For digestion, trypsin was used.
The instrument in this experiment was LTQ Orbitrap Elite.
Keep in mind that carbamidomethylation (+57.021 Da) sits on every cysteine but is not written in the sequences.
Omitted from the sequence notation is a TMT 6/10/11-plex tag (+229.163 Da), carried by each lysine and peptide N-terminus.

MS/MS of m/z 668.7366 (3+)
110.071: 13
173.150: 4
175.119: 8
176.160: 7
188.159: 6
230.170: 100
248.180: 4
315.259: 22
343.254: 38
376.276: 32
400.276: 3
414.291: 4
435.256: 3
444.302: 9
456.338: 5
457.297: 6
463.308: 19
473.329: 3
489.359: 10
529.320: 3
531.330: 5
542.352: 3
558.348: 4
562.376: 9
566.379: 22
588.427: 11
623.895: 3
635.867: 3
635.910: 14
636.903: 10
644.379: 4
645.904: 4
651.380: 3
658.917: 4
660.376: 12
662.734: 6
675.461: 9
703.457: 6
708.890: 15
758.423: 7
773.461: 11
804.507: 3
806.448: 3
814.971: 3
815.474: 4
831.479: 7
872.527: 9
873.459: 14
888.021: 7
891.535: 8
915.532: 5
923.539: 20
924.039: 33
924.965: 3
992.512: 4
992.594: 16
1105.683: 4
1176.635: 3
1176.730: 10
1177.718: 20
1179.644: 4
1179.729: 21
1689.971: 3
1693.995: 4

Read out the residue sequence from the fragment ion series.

A precursor at m/z 668.7366 with charge 3+ means a neutral mass of 2003.188 Da.

y series, C-terminal end first, starting from the mass of water plus a proton (19.018):
y1 376.276: +357.258 = K(+229.16)
y2 489.359: +113.083 = L/I
y3 588.427: +99.068 = V
y4 703.457: +115.030 = D
The whole peptide (MH+) lies 1300.74 above the last y ion, matching an unread stretch

Start at 1.007 (a proton) and follow the b series from the N-terminus:
b1 343.254: +342.247 = L/I with the terminal +229.16
b2 457.297: +114.043 = N
b3 558.348: +101.051 = T
b5 758.423: +200.075 = possibly A + E (order not shown)
b6 873.459: +115.036 = D

Given the precursor mass, the b ion at 873.459 and the y ion at 703.457 break bonds that are 428.29 apart: possibly A + K(+229.16) (order not shown)

Sequence with mass gaps: LNT[gap 200.075]D[gap 428.29]DVLK. I and L are not distinguished.

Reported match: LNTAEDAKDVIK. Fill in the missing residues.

AE accounts for the 200.075 gap (calc. 200.080).
AK[+229.1629] accounts for the 428.29 gap (calc. 428.295).
Whole peptide: calculated 2003.187 Da, measured 2003.188.

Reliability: confident, 99%
Identified fragments: cleaved tag = 230.17, a1 = 315.26, b1 = 343.25, y1 = 376.28, b2 = 457.30, y2 = 489.36, b3 = 558.35, y6 2+ = 566.38, y3 = 588.43, y7 2+ = 623.90, b8 2+ = 651.38, precursor-H2O 3+ = 662.73, y4 = 703.46, b9 2+ = 708.89, b5 = 758.42, b11-NH3 2+ = 806.45, b11 2+ = 814.97, b11 2+ 13C = 815.47, y11 2+ = 831.48, b6 = 873.46